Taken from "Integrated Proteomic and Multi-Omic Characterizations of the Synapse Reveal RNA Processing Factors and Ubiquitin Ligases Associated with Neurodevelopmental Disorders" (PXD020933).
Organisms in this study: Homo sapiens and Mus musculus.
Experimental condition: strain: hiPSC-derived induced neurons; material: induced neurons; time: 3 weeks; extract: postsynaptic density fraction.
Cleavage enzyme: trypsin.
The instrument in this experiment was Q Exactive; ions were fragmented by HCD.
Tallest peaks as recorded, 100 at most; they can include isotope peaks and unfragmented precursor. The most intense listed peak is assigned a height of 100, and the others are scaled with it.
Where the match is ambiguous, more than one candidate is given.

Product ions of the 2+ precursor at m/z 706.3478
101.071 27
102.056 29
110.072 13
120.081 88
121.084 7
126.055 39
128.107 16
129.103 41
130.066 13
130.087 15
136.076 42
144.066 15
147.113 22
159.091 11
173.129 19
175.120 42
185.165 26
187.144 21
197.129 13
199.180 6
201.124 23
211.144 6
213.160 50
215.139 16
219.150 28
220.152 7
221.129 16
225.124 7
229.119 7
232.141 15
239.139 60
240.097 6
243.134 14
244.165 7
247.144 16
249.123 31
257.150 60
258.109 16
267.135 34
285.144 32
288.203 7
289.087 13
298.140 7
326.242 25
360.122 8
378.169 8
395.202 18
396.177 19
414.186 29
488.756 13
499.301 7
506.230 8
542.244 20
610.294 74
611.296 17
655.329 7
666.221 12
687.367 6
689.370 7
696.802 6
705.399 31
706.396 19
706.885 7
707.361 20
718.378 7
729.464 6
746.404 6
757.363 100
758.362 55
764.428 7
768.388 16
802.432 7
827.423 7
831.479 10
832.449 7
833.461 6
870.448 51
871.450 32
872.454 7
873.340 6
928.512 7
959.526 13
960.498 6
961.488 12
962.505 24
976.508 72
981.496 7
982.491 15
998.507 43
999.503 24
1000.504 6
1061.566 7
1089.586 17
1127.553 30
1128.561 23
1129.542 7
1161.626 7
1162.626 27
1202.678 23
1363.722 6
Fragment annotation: 757.36 y6; 120.08 imm F; 610.29 y5; 257.15 a2; 758.36 y6 isotope; 870.45 y7; 998.51 y8; 136.08 imm Y; 175.12 y1; 267.14 b2-H2O; 871.45 y7 isotope; 285.14 b2; 1127.55 y9; 414.19 b3; 102.06 imm E; 101.07 imm Q; 999.50 y8 isotope; 1128.56 y9 isotope; 542.24 b4; 396.18 b3-H2O; 395.20 y3; 611.30 y5 isotope; 232.14 y2; 144.07 a1; 506.23 y4-NH3; 121.08 imm F isotope; 655.33 b5; 872.45 y7 2nd isotope; 1000.50 y8 2nd isotope
Interpretation: (ac)-ELEQLFSQYGR
Match probability: 75%